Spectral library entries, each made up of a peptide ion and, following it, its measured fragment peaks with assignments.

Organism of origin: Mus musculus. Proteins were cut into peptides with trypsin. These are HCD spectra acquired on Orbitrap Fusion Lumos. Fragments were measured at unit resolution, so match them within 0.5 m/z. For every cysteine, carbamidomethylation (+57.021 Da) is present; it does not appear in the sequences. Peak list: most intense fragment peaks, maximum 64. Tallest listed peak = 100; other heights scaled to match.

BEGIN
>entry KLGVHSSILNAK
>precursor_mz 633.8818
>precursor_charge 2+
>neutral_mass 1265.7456
# peak_mz | Abundance | annotation
129.08 | 19.9 | y1-H2O
147.13 | 19.1 | y1
212.01 | 9.8 | 
218.07 | 35.3 | y2
361.20 | 12.8 | 
380.11 | 14.9 | 
382.11 | 13.0 | 
389.70 | 11.6 | 
397.88 | 39.5 | 
407.72 | 13.8 | 
427.37 | 16.5 | 
453.19 | 10.5 | 
465.43 | 17.6 | 
468.26 | 21.1 | 
487.97 | 11.9 | 
499.80 | 10.8 | 
513.09 | 25.3 | 
514.63 | 10.0 | 
515.76 | 12.6 | 
516.92 | 9.8 | 
518.95 | 14.5 | 
520.24 | 15.3 | 
524.00 | 12.9 | 
525.92 | 16.7 | 
535.29 | 29.4 | b5
538.24 | 11.0 | 
539.59 | 23.0 | 
541.01 | 10.7 | 
542.65 | 11.0 | 
544.88 | 12.4 | 
547.80 | 23.9 | 
555.05 | 17.1 | 
557.12 | 38.2 | 
558.20 | 9.9 | 
559.89 | 19.0 | 
561.04 | 35.0 | b11++ or y11-H2O++
569.95 | 61.9 | y11++
571.11 | 13.9 | 
574.24 | 21.6 | 
577.64 | 12.8 | 
579.12 | 9.8 | 
581.86 | 18.8 | 
588.10 | 22.0 | 
589.96 | 10.9 | 
590.59 | 13.6 | 
593.37 | 13.8 | 
598.06 | 12.5 | 
600.38 | 24.2 | 
610.78 | 10.9 | 
615.09 | 16.2 | 
616.18 | 37.5 | 
625.08 | 100.0 | prec-H2O++
625.81 | 69.6 | prec-NH3++
639.27 | 10.3 | 
675.61 | 13.6 | 
691.00 | 14.8 | 
732.38 | 23.9 | y7
782.88 | 15.1 | 
796.35 | 11.2 | 
869.48 | 42.7 | y8
879.27 | 9.8 | 
892.41 | 12.0 | 
1008.49 | 10.6 | y10-NH3
1138.61 | 15.8 | y11
END
Est. probability: 99%